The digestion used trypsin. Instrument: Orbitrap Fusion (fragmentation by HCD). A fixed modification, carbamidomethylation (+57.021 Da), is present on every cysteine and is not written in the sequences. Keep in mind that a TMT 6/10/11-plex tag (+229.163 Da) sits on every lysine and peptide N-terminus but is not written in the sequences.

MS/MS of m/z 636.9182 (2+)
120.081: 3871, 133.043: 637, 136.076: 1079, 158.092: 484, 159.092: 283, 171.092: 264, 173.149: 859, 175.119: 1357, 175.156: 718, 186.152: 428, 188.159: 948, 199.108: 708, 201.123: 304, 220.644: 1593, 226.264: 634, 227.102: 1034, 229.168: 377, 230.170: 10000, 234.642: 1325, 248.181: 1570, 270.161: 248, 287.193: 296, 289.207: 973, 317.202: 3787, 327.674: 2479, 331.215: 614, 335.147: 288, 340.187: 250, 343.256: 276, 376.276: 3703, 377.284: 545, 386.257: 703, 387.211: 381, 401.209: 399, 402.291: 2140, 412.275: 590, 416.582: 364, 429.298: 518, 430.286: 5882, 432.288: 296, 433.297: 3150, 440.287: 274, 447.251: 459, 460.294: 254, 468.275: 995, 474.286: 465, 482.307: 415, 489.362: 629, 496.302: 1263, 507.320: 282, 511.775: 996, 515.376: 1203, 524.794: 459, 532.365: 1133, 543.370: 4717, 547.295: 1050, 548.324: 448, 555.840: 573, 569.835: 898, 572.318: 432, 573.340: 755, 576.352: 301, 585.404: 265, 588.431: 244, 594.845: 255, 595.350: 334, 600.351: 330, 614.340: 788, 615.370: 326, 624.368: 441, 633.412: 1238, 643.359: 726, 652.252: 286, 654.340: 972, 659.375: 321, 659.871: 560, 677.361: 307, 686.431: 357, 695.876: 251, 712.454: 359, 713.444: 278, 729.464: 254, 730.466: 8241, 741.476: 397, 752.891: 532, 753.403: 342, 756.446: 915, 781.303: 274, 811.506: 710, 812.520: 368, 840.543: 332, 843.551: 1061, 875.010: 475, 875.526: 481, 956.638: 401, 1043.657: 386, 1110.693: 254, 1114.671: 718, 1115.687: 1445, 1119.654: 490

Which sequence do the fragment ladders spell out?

A neutral mass of 1271.822 Da follows from the precursor at m/z 636.9182 with charge 2+.

y series, read from the C-terminus, starting from water plus a proton (19.018):
y1 376.276: +357.258 = K(+229.16)
y2 433.297: +57.021 = G
y3 532.365: +99.068 = V
y4 633.412: +101.047 = T
y5 730.466: +97.054 = P
y6 843.551: +113.085 = L/I
y7 956.638: +113.087 = L/I
Difference between MH+ and the last y ion: 316.19 = S with the terminal +229.16

From a start of one proton (1.007), the b ions read from the N-terminal end:
b1 317.202: +316.195 = S with the terminal +229.16
b2 430.286: +113.084 = L/I
b3 543.370: +113.084 = L/I
b5 741.476: +198.106 = possibly P + T
b6 840.543: +99.067 = V
Remaining mass between the last b ion and MH+ - H2O: 414.28 = possibly G + K(+229.16)

Answer: the peptide is SIIPTVGK, with calculated mass 1271.822 Da. Caveat: nothing in these steps tells L from I.

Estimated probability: 0.99
Matched peaks: 376.276 [y1] | 433.297 [y2] | 532.365 [y3] | 633.412 [y4] | 730.466 [y5] | 843.551 [y6] | 956.638 [y7] | 317.202 [b1] | 430.286 [b2] | 543.370 [b3] | 741.476 [b5] | 840.543 [b6] | 712.454 [y5-H2O] | 713.444 [y5-NH3] | 412.275 [b2-H2O] | 289.207 [a1] | 402.291 [a2] | 515.376 [a3] | 230.170 [tag ion]